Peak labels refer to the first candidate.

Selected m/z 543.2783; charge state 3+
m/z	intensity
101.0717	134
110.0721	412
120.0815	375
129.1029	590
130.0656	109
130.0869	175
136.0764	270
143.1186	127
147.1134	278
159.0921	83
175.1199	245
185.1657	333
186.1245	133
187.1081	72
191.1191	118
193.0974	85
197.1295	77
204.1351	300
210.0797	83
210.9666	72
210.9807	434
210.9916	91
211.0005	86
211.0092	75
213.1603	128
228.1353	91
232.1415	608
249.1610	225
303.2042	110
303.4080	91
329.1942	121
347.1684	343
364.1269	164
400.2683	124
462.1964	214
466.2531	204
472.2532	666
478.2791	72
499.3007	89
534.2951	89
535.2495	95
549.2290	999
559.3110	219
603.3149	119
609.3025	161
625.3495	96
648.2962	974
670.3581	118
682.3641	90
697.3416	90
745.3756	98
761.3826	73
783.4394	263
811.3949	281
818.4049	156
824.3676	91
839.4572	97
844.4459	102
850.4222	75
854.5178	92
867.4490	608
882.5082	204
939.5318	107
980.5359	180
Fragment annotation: 175.12 = y1; 232.14 = y2; 347.17 = y3; 462.20 = y4; 549.23 = y5; 648.30 = y6; 761.38 = y7; 818.40 = y8; 213.16 = b2; 478.28 = b4; 625.35 = b5; 682.36 = b6; 867.45 = b8; 980.54 = b9; 850.42 = b8-NH3; 185.17 = a2; 839.46 = a8; 187.11 = int. VS; 228.14 = int. VQ; 101.07 = Q immonium; 110.07 = H immonium; 120.08 = F immonium
Leading candidate: IVQHFGQGIVSDDGR
Match confidence: 99%
Modifications: none
Elemental formula: C70H110N22O23
Mass error: +1.0 ppm
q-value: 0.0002
Neutral mass: 1626.813 Da
Residues the ladder does not order: I1-V2, Q3-H4

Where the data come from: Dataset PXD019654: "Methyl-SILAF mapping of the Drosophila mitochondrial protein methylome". This sample is of Drosophila melanogaster origin. Digestion: trypsin. Ions fragmented via HCD.